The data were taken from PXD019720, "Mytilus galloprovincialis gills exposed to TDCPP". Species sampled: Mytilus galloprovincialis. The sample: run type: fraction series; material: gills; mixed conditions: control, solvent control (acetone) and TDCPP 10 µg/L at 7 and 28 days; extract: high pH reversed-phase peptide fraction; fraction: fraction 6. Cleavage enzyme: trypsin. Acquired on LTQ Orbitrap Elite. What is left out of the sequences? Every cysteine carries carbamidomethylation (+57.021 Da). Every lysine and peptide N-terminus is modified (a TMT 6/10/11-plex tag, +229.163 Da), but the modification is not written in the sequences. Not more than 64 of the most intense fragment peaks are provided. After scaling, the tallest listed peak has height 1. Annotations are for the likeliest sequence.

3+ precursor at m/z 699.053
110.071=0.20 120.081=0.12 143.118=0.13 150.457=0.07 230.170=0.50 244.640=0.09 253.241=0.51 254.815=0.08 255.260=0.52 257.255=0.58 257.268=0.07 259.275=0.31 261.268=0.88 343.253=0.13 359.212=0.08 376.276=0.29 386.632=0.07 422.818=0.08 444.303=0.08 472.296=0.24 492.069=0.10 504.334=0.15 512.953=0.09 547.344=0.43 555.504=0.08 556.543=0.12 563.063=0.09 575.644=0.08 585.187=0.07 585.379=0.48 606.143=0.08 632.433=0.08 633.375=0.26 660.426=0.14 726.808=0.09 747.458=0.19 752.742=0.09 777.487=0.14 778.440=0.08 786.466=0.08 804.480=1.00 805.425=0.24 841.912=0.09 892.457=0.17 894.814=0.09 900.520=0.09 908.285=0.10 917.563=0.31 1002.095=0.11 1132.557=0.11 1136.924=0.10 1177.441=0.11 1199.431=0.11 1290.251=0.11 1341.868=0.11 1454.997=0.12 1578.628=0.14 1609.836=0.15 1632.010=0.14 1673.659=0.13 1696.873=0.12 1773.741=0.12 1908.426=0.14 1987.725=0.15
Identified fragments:
- 120.081: immonium F
- 230.170: intact tag
- 343.253: b1
- 376.276: y1
- 504.334: y2
- 547.344: b3
- 632.433: a4
- 633.375: y3
- 660.426: b4
- 747.458: b5
- 786.466: b6-H2O
- 804.480: b6
- 805.425: y5
- 892.457: y6
- 917.563: b7
ID: LFGISGIANTSGDEQK (confidence 0.99)
Matched intensity: 34%
Protein: fructose-bisphosphatase (MGAL_10B059174, A0A8B6FY69)
Location: 60-75
Precursor neutral mass: 2094.137 Da